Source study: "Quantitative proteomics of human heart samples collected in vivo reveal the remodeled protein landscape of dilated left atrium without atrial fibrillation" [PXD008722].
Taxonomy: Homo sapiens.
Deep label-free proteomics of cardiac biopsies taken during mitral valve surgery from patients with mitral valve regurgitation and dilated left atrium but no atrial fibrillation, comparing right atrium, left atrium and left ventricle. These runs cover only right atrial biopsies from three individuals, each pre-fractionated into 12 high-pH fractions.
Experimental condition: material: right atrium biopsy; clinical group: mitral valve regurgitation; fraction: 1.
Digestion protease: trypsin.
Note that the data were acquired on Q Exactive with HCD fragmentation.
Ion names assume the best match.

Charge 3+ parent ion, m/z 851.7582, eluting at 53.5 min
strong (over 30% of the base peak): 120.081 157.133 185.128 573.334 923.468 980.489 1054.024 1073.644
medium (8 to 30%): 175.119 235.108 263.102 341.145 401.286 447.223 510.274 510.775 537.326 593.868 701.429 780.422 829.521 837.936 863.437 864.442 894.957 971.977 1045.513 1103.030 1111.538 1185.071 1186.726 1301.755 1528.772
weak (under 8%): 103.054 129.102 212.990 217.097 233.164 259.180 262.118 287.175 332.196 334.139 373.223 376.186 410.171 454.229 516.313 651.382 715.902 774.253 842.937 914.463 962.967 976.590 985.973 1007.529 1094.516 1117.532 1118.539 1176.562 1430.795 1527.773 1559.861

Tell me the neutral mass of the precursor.
Multiplying (m/z − 1.00728) by 3 gives a neutral mass of 2552.253 Da.

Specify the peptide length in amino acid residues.
22 residues long.

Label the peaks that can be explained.
y1 +R (175.12); y3 +IL (401.29); y4 +D (516.31); y5 +G (573.33); y6 +K (701.43); y7 +K (829.52); y8 +F (976.59); y9 +P (1073.64); y9^2 (537.33); y10 +L (1186.73); y10^2 (593.87); y11 +D (1301.76); y11^2 (651.38); y12 +E (1430.80); y12^2 (715.90); y13^2 +E (780.42); y14^2 +D (837.94); y15^2 +N (894.96); y16^2 +G (923.47); y17^2 +N (980.49); y18^2 +F (1054.02); y19^2 +D (1111.54); y20^2 +F (1185.07); b2 +AL (185.13); b3 +F (332.20); b4 +D (447.22); y16-18^2 (914.46); y17-17^2 (971.98); y18-17^2 (1045.51); y19-17^2 (1103.03); y20-17^2 (1176.56); a2 (157.13); internal-FD-28 (235.11); internal-FN (262.12); internal-FD (263.10); internal-PFK (373.22); internal-LFD (376.19); internal-FDF (410.17); imm F (120.08)

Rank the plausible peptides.
ALFDFNGNDEEDLPFKKGDILR
Reliability: 99%